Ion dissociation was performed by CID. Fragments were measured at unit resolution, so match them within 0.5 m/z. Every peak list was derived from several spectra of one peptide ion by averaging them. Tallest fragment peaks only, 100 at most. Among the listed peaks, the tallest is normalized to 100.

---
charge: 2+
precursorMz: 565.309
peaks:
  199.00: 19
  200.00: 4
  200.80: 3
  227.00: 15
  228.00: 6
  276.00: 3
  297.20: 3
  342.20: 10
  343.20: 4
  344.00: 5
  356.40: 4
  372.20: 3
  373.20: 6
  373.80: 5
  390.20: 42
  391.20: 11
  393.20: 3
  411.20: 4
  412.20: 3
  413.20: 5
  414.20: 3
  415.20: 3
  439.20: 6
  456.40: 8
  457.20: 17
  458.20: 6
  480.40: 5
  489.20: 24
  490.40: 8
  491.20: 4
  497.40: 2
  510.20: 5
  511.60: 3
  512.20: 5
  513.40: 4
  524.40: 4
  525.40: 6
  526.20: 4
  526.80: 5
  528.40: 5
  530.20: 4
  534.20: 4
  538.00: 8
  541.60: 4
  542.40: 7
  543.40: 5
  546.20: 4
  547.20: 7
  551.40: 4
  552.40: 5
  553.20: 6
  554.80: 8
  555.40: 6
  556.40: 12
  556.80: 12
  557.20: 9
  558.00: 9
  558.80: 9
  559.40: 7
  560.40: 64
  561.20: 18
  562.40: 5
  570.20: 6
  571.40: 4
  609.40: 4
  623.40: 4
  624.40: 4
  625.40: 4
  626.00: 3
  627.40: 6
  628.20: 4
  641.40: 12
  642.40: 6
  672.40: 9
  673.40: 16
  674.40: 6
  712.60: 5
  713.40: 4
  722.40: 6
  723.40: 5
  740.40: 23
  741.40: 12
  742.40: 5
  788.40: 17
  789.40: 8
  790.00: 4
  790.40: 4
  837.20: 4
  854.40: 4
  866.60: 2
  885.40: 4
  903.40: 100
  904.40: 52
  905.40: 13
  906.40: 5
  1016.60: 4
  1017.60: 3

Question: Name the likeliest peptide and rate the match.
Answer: LLDDIAVNEK
Posterior probability: 99%

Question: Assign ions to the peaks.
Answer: 342.20: b3, 372.20: y3-H2O, 373.20: y3-NH3, 390.20: y3, 391.20: y3 isotope, 439.20: b4-H2O, 457.20: b4, 458.20: b4 isotope, 489.20: y4, 490.40: y4 isotope, 556.40: precursor-H2O++, 560.40: y5, 570.20: b5, 623.40: b6-H2O, 641.40: b6, 642.40: b6 isotope, 673.40: y6, 674.40: y6 isotope, 722.40: b7-H2O, 740.40: b7, 741.40: b7 isotope, 788.40: y7, 789.40: y7 isotope, 854.40: b8, 885.40: y8-H2O, 903.40: y8, 904.40: y8 isotope, 1016.60: y9, 1017.60: y9 isotope

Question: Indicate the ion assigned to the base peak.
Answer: The identity of the m/z 903.40 peak is y8: the last 8 residues (DDIAVNEK), charge 1+.